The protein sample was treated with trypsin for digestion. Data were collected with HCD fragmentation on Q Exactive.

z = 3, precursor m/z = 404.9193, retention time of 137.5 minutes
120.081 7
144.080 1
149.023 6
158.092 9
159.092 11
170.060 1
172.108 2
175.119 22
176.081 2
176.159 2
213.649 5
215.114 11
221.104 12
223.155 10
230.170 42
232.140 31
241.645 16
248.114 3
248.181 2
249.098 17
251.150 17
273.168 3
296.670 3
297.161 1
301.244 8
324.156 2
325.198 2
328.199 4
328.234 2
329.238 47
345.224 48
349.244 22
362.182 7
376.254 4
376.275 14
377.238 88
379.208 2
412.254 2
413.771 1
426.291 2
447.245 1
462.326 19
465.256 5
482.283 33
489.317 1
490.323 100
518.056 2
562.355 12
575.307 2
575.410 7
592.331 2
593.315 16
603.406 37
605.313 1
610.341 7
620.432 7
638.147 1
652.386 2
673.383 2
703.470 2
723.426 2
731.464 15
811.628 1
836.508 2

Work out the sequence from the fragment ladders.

In neutral form, the 3+ precursor at m/z 404.9193 has a mass of 1211.736 Da.

Start at 19.018 (water plus a proton) and follow the y series from the C-terminus:
y1 175.119: +156.101 = R
y2 232.140: +57.021 = G
y3 345.224: +113.084 = L/I
y4 482.283: +137.059 = H
y5 610.341: +128.058 = Q
y6 723.426: +113.085 = L/I
y7 836.508: +113.082 = L/I
Whole peptide (MH+) minus the last y ion: 376.24 = F with the terminal +229.16

b series, read from the N-terminus, starting from a proton (1.007):
b1 377.238: +376.231 = F with the terminal +229.16
b2 490.323: +113.085 = L/I
b3 603.406: +113.083 = L/I
b4 731.464: +128.058 = Q

(+229.16)-FLLQHLGR matches; calculated mass 1211.734 Da. The steps do not tell L from I, so the letters chosen there are not shown by the ladders.

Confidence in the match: 99%
Explained peaks: 120.081 -> immonium F | 158.092 -> y(1)-NH3 | 175.119 -> y(1) | 215.114 -> y(2)-NH3 | 223.155 -> int HL-CO | 230.170 -> whole tag | 232.140 -> y(2) | 241.645 -> y(4)^2 | 251.150 -> int HL | 297.161 -> y(5)-NH3^2 | 328.199 -> y(3)-NH3 | 345.224 -> y(3) | 349.244 -> a(1) | 377.238 -> b(1) | 379.208 -> int LQH | 462.326 -> a(2) | 465.256 -> y(4)-NH3 | 482.283 -> y(4) | 490.323 -> b(2) | 575.410 -> a(3) | 593.315 -> y(5)-NH3 | 603.406 -> b(3) | 610.341 -> y(5) | 703.470 -> a(4) | 723.426 -> y(6) | 731.464 -> b(4) | 836.508 -> y(7)